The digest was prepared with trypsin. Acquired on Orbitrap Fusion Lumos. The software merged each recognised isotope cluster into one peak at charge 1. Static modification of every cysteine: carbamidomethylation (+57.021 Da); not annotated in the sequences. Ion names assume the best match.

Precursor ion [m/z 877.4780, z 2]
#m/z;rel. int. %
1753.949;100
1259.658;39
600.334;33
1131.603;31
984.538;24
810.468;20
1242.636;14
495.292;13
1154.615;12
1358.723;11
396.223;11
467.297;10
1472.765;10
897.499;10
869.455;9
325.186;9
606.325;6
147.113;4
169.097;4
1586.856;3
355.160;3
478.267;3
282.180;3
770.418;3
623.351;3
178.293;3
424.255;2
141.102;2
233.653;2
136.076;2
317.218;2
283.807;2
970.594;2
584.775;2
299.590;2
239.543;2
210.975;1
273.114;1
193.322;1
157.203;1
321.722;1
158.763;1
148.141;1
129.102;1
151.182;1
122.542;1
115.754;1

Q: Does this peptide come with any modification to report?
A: No modification to report.

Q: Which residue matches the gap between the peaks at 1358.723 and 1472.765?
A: For a gap of 114.042, the match is asparagine (N), with residue mass 114.043.

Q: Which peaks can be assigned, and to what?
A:
- 147.113: y1 +K
- 317.218: y3 +AV
- 600.334: y6 +PGE
- 810.468: y8 +PL
- 897.499: y9 +S
- 984.538: y10 +S
- 1131.603: y11 +F
- 1259.658: y12 +Q
- 1358.723: y13 +V
- 1472.765: y14 +N
- 169.097: b2 +AP
- 282.180: b3 +L
- 396.223: b4 +N
- 495.292: b5 +V
- 623.351: b6 +Q
- 770.418: b7 +F
- 1154.615: b11
- 129.102: y1-H2O
- 1242.636: y12-NH3
- 478.267: b5-NH3
- 606.325: b6-NH3
- 141.102: a2
- 467.297: a5
- 1753.949: p
- 325.186: int PLN
- 355.160: int PGEA
- 424.255: int PLNV

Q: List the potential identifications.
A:
1. APLNVQFSSPLPGEAVK: 0.99

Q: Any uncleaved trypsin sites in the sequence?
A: The peptide contains none.

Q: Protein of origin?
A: Filamin-B (Flnb, Q80X90), residues 878 to 894.